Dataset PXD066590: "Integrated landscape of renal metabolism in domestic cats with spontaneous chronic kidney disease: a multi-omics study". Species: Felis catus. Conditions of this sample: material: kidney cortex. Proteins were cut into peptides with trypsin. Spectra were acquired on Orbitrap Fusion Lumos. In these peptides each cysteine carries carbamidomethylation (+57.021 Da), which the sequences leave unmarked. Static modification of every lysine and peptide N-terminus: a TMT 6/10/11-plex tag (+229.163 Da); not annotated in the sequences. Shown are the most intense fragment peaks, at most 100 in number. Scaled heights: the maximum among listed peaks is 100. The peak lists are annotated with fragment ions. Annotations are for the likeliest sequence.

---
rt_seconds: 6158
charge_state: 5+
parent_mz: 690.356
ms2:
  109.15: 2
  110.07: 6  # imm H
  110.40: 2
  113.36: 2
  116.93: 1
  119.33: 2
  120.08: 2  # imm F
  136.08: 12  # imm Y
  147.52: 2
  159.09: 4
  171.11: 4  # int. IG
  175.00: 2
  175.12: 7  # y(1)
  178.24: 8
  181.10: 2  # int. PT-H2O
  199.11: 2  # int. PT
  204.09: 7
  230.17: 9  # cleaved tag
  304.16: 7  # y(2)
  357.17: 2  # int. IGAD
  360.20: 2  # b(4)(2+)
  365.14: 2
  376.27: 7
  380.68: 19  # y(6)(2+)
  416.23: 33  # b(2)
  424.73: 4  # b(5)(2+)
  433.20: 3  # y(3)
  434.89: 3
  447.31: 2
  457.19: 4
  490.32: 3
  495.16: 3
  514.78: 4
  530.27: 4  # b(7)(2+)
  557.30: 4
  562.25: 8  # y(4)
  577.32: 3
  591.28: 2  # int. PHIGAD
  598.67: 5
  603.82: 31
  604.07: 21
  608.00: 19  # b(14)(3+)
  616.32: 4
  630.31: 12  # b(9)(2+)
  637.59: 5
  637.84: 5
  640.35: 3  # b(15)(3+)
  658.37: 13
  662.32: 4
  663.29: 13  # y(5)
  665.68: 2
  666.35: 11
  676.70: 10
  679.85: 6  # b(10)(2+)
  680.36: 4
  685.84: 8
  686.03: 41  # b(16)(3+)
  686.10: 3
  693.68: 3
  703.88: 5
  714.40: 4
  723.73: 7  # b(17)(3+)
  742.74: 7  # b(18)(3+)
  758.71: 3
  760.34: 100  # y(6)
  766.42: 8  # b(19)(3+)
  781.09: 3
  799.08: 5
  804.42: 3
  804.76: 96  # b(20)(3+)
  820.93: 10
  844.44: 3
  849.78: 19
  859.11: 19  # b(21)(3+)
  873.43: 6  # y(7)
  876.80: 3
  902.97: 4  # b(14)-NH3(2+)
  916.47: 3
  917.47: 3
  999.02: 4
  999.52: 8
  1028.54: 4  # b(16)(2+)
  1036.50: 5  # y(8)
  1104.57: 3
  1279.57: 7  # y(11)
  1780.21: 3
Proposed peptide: ADFREPNAEVPRPIPHIGADYIPTEEER - very strong
Intensity explained: 64% | Bonds covered: 20 of 27 | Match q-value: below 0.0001 | Protein: OCIA domain-containing protein 1 (OCIAD1, A0ABI7W5U7) | Location: 61-88 | Order not shown by the fragments: A1-D2, F3-R4, P6-N7, A8-E9, P11-I14